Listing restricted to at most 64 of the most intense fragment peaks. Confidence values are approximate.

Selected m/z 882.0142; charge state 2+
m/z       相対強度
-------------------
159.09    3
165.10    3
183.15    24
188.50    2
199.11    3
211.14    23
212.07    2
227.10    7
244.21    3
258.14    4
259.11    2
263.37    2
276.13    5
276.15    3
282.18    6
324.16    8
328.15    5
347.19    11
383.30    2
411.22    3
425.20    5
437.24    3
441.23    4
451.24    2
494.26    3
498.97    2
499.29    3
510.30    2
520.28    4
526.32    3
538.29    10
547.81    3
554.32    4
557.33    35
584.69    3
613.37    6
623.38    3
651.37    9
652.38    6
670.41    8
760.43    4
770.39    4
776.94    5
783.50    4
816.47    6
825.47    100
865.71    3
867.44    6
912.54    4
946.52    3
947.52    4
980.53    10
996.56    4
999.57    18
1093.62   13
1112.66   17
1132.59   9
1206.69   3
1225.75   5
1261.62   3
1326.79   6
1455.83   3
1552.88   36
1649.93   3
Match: IPPETIISEILPLAEK, probability 0.99
Mods: none; Molecular formula: C82H139N17O25; Error: +0.6 ppm; Intensity explained: 82%; Cleavages seen: 13 of 15; Neutral mass: 1762.014 Da; Order not shown by the fragments: P12-L13, E15-K16
Peak annotations: 825.47 y15^2+, 1552.88 y14, 557.33 y5, 183.15 a2, 211.14 b2, 999.57 y9, 1112.66 y10, 1093.62 b10, 347.19 y3, 538.29 b5, 980.53 b9, 651.37 b6, 324.16 int. PPE, 670.41 y6, 227.10 int. PE, 282.18 int. PLA, 816.47 y15-H2O^2+, 1326.79 y12, 613.37 y11^2+, 425.20 int. PPET, 328.15 int. PET, 1225.75 y11, 776.94 y14^2+, 441.23 int. PETI, 520.28 b5-H2O, 554.32 int. PETII, 783.50 y7, 912.54 y8, 258.14 y2-H2O, 276.15 y2, 1206.69 b11, 411.22 int. PLAE, 1455.83 y13, 1649.93 y15, 623.38 a6, 437.24 b4, 199.11 int. PE-CO

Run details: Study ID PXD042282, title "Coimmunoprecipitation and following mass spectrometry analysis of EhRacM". The sample was obtained from Entamoeba histolytica HM-1:IMSS. Recorded for this sample: strain: HM-1:IMSS; material: trophozoites; genotype: HA-EhRacM overexpression; treatment: DSP crosslinking; medium: BIS medium; extract: anti-HA co-immunoprecipitation eluate. The proteins were cleaved with trypsin. Instrument of acquisition: Orbitrap Fusion Lumos.